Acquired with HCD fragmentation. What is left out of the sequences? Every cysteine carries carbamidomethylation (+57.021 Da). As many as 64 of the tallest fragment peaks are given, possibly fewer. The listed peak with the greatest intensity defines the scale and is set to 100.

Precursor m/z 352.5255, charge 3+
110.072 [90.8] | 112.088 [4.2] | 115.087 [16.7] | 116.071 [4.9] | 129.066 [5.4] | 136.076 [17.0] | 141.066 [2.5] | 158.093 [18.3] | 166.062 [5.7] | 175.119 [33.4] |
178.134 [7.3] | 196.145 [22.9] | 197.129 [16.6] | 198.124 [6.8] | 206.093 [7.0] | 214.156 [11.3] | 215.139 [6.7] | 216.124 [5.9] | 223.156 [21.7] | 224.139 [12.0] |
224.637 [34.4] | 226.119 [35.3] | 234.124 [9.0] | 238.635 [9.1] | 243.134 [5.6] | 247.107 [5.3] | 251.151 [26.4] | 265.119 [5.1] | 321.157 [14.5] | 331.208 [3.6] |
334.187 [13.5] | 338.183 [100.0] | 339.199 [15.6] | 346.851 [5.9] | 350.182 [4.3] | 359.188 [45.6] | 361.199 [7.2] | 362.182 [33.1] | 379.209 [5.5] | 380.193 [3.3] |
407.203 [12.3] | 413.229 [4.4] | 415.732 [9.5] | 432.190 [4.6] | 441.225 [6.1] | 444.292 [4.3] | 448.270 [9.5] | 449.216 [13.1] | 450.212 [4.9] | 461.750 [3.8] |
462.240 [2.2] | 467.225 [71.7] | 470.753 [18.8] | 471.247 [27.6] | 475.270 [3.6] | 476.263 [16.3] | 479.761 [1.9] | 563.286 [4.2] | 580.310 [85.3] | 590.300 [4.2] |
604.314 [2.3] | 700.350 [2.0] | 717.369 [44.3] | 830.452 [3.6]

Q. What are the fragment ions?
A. 175.119 -> y1; 338.183 -> y2; 467.225 -> y3; 580.310 -> y4; 717.369 -> y5; 359.188 -> y5^2+; 830.452 -> y6; 415.732 -> y6^2+; 479.761 -> y7^2+; 226.119 -> b2; 339.199 -> b3; 476.263 -> b4; 238.635 -> b4^2+; 158.093 -> y1-17; 321.157 -> y2-17; 449.216 -> y3-18; 563.286 -> y4-17; 350.182 -> y5-18^2+; 470.753 -> y7-18^2+; 471.247 -> y7-17^2+; 198.124 -> a2; 448.270 -> a4; 346.851 -> precursor-17^3+; 215.139 -> internal LE-28; 223.156 -> internal LH-28; 243.134 -> internal LE; 251.151 -> internal LH; 362.182 -> internal HLE-18; 379.209 -> internal QLH; 380.193 -> internal HLE; 110.072 -> immonium H; 112.088 -> immonium R-17; 136.076 -> immonium Y

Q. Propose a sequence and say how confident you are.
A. PQLHLEYR (confident)

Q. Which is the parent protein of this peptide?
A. Casein kinase I isoform gamma-1 (CSNK1G1, Q9HCP0), residues 82 to 89; number of other genes with the same peptide: 2.

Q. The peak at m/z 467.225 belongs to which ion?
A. The peak at m/z 467.225 belongs to y3, i.e. the last 3 residues (EYR), charge 1+.

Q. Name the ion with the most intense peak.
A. The ion y2 gives the peak at m/z 338.183; it corresponds to the last 2 residues (YR), charge 1+.

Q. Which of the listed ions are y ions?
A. y1, y2, y3, y4, y5, y6 and y7.